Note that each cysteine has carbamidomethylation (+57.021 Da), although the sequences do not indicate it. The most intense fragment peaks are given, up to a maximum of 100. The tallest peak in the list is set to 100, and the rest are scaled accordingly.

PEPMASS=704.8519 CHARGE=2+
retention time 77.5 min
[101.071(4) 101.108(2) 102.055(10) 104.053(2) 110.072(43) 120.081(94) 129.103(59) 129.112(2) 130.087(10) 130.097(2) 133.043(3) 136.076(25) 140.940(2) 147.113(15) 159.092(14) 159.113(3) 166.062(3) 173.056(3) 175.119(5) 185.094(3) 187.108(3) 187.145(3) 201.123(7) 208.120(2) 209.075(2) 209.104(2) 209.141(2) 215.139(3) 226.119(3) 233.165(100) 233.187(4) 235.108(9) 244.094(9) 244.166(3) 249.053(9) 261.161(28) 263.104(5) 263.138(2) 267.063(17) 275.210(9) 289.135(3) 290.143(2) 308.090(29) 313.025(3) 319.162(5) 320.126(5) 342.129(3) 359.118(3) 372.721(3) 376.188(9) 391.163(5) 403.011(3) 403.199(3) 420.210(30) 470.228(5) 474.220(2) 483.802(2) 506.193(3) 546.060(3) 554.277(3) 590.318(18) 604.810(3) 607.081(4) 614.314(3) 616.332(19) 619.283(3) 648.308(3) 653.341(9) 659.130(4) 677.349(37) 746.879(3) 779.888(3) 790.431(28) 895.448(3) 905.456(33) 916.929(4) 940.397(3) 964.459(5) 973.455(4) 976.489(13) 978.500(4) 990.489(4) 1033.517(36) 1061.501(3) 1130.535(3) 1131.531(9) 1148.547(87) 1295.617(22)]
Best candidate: IFDGADLSGITGDK (99%)
Theoretical neutral mass: 1407.6882 Da | Mass error: +0.8 ppm | Share of listed intensity explained: 67% | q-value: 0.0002 | Source protein: Blood meal-induced serine protease inhibitor (A0A068EU07) | Species: Ixodes scapularis | Order taken from the database: G9-I10, G12-D13
Annotated peaks: 101.108 (imm. K) | 120.081 (imm. F) | 129.103 (y(1)-H2O) | 130.087 (y(1)-NH3) | 147.113 (y(1)) | 173.056 (internal DG) | 187.145 (internal IT-CO) | 201.123 (internal LS) | 215.139 (internal IT) | 233.165 (a(2)) | 235.108 (internal FD-CO) | 244.094 (internal DGA) | 261.161 (b(2)) | 263.104 (internal FD) | 319.162 (y(3)) | 320.126 (internal FDG) | 359.118 (internal DGAD) | 376.188 (b(3)) | 391.163 (internal FDGA) | 420.210 (y(4)) | 590.318 (y(6)) | 648.308 (y(13)++) | 677.349 (y(7)) | 790.431 (y(8)) | 905.456 (y(9)) | 976.489 (y(10)) | 1033.517 (y(11)) | 1130.535 (y(12)-H2O) | 1148.547 (y(12)) | 1295.617 (y(13))

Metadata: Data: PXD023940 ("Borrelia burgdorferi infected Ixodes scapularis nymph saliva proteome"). Conditions of this sample: organism: Ixodes scapularis; material: saliva. The sample was digested using trypsin. MS instrument: Q Exactive.